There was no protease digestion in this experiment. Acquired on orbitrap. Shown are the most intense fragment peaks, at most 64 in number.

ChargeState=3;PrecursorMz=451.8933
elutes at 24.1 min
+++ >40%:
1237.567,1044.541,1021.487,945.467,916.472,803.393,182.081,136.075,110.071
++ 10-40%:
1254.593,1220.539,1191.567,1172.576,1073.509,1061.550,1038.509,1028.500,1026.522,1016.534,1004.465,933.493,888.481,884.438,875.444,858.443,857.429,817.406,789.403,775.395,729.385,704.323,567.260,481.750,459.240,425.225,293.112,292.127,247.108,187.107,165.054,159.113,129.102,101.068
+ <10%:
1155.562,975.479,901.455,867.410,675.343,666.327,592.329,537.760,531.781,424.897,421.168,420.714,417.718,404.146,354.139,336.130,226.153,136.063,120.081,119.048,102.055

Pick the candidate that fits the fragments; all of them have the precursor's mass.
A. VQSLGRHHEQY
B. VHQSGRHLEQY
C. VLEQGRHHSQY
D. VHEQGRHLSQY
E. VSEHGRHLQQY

The peptide is VSEHGRHLQQY (E). b and y ions matched: 4 for A, 4 for B, 4 for C, 4 for D and 10 for E.

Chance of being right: 0.99
Assignments:
182.08  y(1)+
901.46  y(7)+
1038.51  y(8)+
1254.59  y(10)+
187.11  b(2)+
666.33  b(6)+
803.39  b(7)+
916.47  b(8)+
1044.54  b(9)+
1172.58  b(10)+
292.13  y(2)-H2O+
293.11  y(2)-NH3+
421.17  y(3)-NH3+
884.44  y(7)-NH3+
1021.49  y(8)-NH3+
1237.57  y(10)-NH3+
1026.52  b(9)-H2O+
1155.56  b(10)-NH3+
159.11  a(2)+
775.40  a(7)+
888.48  a(8)+
1016.53  a(9)+
336.13  SEH-H2O internal
354.14  SEH internal
102.06  imm. E
110.07  imm. H
136.08  imm. Y